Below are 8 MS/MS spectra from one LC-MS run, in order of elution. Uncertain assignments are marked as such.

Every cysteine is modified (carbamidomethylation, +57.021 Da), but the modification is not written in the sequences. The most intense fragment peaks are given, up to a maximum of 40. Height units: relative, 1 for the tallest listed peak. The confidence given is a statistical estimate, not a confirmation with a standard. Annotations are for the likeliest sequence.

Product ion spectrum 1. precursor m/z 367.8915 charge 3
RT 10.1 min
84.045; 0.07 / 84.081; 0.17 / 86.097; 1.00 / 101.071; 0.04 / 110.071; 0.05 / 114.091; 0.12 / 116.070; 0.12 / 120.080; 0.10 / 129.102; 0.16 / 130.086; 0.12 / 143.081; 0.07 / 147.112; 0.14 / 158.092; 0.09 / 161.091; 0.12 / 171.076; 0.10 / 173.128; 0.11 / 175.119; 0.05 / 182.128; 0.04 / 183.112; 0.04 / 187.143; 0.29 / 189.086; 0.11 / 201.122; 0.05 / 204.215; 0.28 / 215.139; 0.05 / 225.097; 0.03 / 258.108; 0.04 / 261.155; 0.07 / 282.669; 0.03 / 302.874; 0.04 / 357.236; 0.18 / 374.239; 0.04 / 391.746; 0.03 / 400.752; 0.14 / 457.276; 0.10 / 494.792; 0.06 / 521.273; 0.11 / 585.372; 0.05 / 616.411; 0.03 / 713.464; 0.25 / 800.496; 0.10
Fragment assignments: y1 = 147.112; y5 = 616.411; y6 = 713.464; y6^2+ = 357.236; y7 = 800.496; y7^2+ = 400.752; y9^2+ = 494.792; b2 = 201.122; y1-H2O = 129.102; y1-NH3 = 130.086; y7-H2O^2+ = 391.746; b2-H2O = 183.112; a2 = 173.128; int ST-CO = 161.091; int ST-H2O = 171.076; int ST = 189.086; K-NH3 immonium = 84.081; L/I immonium = 86.097
Interpretation: ISTSPIR[+14.0157]SVK
Posterior probability: 0.85
Other candidates: something unlisted - 0.15

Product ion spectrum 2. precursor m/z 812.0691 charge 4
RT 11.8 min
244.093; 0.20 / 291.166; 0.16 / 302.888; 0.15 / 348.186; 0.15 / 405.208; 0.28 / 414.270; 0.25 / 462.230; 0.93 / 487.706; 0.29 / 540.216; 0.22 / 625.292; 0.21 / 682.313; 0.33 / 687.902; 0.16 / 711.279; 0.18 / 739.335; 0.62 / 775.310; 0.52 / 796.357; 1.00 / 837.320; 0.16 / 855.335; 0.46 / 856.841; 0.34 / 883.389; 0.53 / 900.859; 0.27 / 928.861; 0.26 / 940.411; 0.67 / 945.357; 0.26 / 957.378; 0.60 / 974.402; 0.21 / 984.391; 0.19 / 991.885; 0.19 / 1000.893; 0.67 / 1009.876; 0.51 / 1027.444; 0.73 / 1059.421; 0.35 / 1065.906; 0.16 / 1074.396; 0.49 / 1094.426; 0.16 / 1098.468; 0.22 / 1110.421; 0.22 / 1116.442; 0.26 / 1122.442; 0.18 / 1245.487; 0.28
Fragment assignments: nothing assigned
Interpretation: no reliable match

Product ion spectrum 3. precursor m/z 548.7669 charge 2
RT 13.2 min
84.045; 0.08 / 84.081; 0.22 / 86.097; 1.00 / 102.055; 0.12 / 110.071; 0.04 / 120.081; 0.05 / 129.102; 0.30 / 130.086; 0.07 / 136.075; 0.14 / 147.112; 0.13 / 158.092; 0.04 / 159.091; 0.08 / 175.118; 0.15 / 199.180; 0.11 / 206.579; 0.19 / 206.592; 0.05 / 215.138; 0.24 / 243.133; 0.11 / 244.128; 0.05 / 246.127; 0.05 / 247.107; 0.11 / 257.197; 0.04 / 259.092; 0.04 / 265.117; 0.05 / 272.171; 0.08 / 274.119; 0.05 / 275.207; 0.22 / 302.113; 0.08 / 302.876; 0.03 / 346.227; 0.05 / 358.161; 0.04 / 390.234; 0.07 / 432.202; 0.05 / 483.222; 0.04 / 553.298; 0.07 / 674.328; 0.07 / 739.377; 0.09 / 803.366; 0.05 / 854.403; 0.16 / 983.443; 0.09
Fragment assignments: y1 = 147.112; y2 = 275.207; y3 = 390.234; y4 = 553.298; y5 = 739.377; y6 = 854.403; y7 = 983.443; b2 = 243.133; b3 = 358.161; y1-H2O = 129.102; y1-NH3 = 130.086; y2-H2O = 257.197; y7-H2O^2+ = 483.222; a2 = 215.138; int DK = 244.128; int DW-CO = 274.119; int DW = 302.113; K-NH3 immonium = 84.081; L/I immonium = 86.097; Y immonium = 136.075; W immonium = 159.091
Interpretation: IQ[+0.9840]DWYDKK
Posterior probability: 0.99

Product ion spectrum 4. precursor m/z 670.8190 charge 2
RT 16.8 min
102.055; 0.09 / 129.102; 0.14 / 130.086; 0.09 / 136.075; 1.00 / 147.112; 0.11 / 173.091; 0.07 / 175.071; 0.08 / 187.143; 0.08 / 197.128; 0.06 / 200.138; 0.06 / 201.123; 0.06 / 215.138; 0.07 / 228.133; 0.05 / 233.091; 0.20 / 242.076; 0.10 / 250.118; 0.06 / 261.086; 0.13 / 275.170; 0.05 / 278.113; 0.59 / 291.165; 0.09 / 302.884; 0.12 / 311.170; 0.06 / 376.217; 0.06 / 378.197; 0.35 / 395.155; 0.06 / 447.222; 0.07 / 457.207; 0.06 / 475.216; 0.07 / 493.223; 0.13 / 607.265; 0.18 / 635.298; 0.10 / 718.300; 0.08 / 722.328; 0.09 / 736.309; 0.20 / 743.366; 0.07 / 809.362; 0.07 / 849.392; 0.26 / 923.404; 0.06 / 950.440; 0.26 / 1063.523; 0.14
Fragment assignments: y1 = 147.112; y3 = 291.165; y4 = 378.197; y5 = 493.223; y6 = 607.265; y7 = 736.309; y8 = 849.392; y9 = 950.440; y10 = 1063.523; b2 = 278.113; y1-H2O = 129.102; y1-NH3 = 130.086; y7-H2O = 718.300; b2-NH3 = 261.086; b4-NH3 = 475.216; a2 = 250.118; int LT-CO = 187.143; int LT-H2O = 197.128; int NL-CO = 200.138; int LT = 215.138; int NL = 228.133; E immonium = 102.055; Y immonium = 136.075
Interpretation: YNLTLENN[+0.9840]SGSK
Posterior probability: 0.90
Other candidates: YNLTLEN[+0.9840]NSGSK - 0.10

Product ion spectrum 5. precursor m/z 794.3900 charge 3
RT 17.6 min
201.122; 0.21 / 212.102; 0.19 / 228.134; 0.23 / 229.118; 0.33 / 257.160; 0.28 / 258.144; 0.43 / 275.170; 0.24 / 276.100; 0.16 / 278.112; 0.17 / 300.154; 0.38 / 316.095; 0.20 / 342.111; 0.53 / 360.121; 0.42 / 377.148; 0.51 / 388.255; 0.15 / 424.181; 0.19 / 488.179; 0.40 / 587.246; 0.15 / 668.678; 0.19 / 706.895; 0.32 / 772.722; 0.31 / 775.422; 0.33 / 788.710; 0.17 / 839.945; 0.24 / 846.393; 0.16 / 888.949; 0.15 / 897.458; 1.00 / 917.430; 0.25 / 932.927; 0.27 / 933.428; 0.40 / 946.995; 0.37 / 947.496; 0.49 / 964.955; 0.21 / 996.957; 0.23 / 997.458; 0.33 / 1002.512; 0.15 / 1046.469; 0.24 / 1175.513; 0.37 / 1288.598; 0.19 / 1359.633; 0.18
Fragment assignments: y2 = 275.170; y3 = 388.255; b17^2+ = 996.957; y2-H2O = 257.160; y2-NH3 = 258.144; b17^2+ isotope = 997.458
Interpretation: SERSSYEVEELPVTEQELQK at M+1
Posterior probability: 0.35
Other candidates: something unlisted - 0.65

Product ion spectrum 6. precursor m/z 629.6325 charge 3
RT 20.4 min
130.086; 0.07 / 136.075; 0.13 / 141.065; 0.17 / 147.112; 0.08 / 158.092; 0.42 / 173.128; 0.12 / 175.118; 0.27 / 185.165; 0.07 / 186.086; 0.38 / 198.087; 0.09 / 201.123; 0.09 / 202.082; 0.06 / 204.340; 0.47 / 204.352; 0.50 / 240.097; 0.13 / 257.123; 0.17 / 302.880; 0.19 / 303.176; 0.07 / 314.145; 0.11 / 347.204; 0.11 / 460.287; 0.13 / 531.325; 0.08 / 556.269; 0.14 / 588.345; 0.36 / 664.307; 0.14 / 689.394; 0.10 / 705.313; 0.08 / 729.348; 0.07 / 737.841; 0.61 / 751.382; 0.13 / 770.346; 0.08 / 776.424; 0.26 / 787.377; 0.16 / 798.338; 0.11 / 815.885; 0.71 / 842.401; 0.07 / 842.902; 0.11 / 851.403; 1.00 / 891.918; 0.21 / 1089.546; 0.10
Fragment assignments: y1 = 175.118; y3 = 347.204; y4 = 460.287; y5 = 531.325; y6 = 588.345; y7 = 689.394; y8 = 776.424; y11 = 1089.546; y13^2+ = 664.307; y14^2+ = 737.841; y15^2+ = 787.377; y16^2+ = 815.885; y17^2+ = 851.403; b2 = 186.086; b3 = 257.123; b4 = 314.145; b8 = 798.338; y17-H2O^2+ = 842.401; b3-NH3 = 240.097; a2 = 158.092; a8 = 770.346; y17-H2O^2+ isotope = 842.902
Interpretation: NAAGVFSEPSESTGAITAR + a sodium ion in place of a proton (+21.982 Da) (site open)
Posterior probability: 0.90

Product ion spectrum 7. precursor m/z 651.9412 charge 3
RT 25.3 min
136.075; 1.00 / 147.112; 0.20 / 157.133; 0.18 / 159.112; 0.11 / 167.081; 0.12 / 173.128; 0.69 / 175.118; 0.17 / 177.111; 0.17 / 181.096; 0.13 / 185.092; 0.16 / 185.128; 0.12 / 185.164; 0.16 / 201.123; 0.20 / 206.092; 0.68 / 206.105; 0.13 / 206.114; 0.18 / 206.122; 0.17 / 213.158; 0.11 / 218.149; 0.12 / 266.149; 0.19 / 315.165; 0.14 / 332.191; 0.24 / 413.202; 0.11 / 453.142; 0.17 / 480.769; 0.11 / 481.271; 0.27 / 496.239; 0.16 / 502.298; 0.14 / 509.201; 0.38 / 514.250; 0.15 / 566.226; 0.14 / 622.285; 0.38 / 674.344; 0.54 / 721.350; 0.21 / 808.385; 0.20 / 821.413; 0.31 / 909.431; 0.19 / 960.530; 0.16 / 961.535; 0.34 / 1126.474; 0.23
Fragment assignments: y1 = 147.112; y2 = 218.149; y3 = 332.191; y5 = 502.298; y7 = 674.344; y8 = 821.413; b3 = 453.142; b4 = 566.226; y2-NH3 = 201.123; y3-NH3 = 315.165; Y immonium = 136.075
Interpretation: YCELCADGYFGDAVNAK at M+1
Posterior probability: 0.99

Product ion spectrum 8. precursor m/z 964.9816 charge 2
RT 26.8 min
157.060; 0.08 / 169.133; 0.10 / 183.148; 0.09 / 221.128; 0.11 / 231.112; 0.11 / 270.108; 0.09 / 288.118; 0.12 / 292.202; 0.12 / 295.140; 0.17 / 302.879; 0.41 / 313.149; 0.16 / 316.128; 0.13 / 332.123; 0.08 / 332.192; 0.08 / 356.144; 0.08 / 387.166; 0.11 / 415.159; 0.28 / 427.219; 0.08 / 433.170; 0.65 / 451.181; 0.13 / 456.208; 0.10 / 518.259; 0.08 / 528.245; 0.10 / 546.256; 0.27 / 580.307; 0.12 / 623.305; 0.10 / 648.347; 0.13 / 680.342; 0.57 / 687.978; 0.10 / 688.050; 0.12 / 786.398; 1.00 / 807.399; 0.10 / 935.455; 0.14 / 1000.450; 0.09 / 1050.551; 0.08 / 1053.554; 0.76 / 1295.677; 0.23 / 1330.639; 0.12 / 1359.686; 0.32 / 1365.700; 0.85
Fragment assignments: y4 = 332.192; y8 = 786.398; y11 = 1053.554; y14 = 1365.700; b4 = 451.181; b3-H2O = 332.123; b4-H2O = 433.170; b5-H2O = 546.256; int PSQ-H2O = 295.140; int PSQ = 313.149; int PEE = 356.144; int PSQPGI = 580.307; int PGIPEE = 623.305
Interpretation: N[+0.9840]SFTIPSQPGIPEEVGAGK
Posterior probability: 0.90

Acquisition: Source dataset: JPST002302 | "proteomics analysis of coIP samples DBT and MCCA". Sample species: Mus musculus. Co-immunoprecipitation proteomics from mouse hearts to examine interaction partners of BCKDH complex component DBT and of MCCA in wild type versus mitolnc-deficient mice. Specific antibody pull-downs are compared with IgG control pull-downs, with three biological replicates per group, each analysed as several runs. Conditions of this sample: genotype: wild type; treatment: anti-MCCA antibody pull-down. The digestion used trypsin. Fragmentation: HCD; instrument: Q Exactive.